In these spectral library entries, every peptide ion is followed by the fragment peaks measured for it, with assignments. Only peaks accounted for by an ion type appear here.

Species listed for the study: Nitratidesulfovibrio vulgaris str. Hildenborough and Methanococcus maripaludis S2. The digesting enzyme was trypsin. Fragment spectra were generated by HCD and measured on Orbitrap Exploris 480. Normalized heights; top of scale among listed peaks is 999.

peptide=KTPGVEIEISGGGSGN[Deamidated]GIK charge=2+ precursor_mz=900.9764
mass=129.103;height=202 y1-H2O
mass=147.113;height=55 y1
mass=230.151;height=61 b2
mass=254.151;height=77 int(PGV)
mass=317.219;height=146 y3
mass=355.199;height=48 int(TPGV)
mass=383.194;height=151 int(PGVE)
mass=496.278;height=85 int(PGVEI)
mass=625.323;height=95 int(PGVEIE)
mass=747.367;height=99 y9
mass=777.404;height=71 y17-H2O^2
mass=786.404;height=999 y17^2
mass=834.400;height=228 y10
mass=836.928;height=161 y18^2
mass=891.970;height=235 prec-H2O^2
mass=947.486;height=154 y11
mass=967.550;height=55 b9
mass=1076.528;height=208 y12
mass=1189.612;height=117 y13
mass=1318.657;height=169 y14
mass=1484.723;height=45 b16
mass=1571.803;height=139 y17
ID confidence: good, 95%

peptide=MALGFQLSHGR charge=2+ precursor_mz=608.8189
mass=101.071;height=60 Imm-Q
mass=104.053;height=197 Imm-M
mass=110.072;height=60 Imm-H
mass=120.081;height=186 Imm-F
mass=175.090;height=324 a2
mass=175.119;height=96 y1
mass=203.085;height=488 b2
mass=232.141;height=116 y2
mass=316.170;height=107 b3
mass=369.201;height=107 y3
mass=373.190;height=69 b4
mass=422.726;height=109 y7^2
mass=451.237;height=281 y8^2
mass=456.232;height=350 y4
mass=507.779;height=465 y9^2
mass=543.298;height=175 y10^2
mass=569.317;height=402 y5
mass=599.815;height=53 prec-H2O^2
mass=680.350;height=70 y6-NH3
mass=697.375;height=465 y6
mass=844.444;height=312 y7
mass=884.438;height=80 y8-NH3
mass=901.466;height=999 y8
mass=1014.551;height=405 y9
mass=1085.590;height=136 y10
ID confidence: firm, 99%

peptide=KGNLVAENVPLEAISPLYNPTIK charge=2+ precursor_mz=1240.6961
mass=129.103;height=133 y1-H2O
mass=285.155;height=59 int(GNL)
mass=458.298;height=425 y4
mass=495.291;height=63 b5-NH3
mass=512.321;height=170 b5
mass=572.344;height=160 y5
mass=583.362;height=127 b6
mass=668.359;height=65 b13^2
mass=712.400;height=179 b7
mass=735.403;height=124 y6
mass=809.424;height=79 b8-NH3
mass=826.445;height=192 b8
mass=897.523;height=155 a9
mass=908.495;height=191 b9-NH3
mass=925.514;height=999 b9
mass=945.539;height=268 y8
mass=1032.574;height=242 y9
mass=1145.663;height=78 y10
mass=1216.699;height=133 y11
mass=1231.689;height=157 prec-H2O^2
mass=1264.692;height=121 b12
mass=1335.736;height=84 b13
mass=1448.807;height=172 b14
mass=1535.859;height=147 b15
mass=1555.873;height=927 y14
mass=1654.929;height=67 y15
mass=1768.990;height=93 y16
mass=1969.078;height=97 y18
ID confidence: firm, 99%